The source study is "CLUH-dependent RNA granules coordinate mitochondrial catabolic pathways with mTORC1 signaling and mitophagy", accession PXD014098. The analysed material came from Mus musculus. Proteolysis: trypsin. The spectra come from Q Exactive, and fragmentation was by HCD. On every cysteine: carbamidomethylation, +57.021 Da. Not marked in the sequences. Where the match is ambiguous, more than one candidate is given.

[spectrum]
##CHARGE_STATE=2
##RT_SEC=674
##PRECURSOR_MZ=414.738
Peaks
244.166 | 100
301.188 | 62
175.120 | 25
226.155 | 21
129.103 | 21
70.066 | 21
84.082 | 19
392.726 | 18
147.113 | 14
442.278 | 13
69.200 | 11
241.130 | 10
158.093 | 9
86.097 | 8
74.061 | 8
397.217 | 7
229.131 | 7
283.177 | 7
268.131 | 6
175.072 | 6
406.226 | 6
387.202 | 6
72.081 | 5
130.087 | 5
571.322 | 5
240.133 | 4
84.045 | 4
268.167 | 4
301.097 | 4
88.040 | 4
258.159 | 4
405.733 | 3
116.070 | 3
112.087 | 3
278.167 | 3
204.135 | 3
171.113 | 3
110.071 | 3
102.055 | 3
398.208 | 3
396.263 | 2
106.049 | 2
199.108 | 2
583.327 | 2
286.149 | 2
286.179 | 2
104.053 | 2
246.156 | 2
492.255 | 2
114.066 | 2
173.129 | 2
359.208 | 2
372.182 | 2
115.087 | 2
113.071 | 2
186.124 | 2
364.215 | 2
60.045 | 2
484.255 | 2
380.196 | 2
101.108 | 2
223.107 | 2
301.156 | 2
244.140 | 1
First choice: TREPVAR (firm)
Molecular formula: C34H61N13O11
Monoisotopic mass: 827.4613 Da
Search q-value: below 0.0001
Precursor neutral mass: 827.461 Da
Fragment matches:
- y1, 175.120
- imm. P, 70.066
- y4, 442.278
- b2-NH3, 241.130
- y1-NH3, 158.093
- a1, 74.061
- y2-NH3, 229.131
- prec-NH3^2+, 406.226
- b3, 387.202
- imm. V, 72.081
- y5, 571.322
- imm. E-H2O, 84.045
- int. PVA, 268.167
- b2, 258.159
- prec-H2O^2+, 405.733
- imm. R-NH3, 112.087
- imm. E, 102.055
- b5, 583.327
- y2, 246.156
- a3, 359.208
- y6^2+, 364.215
- b4, 484.255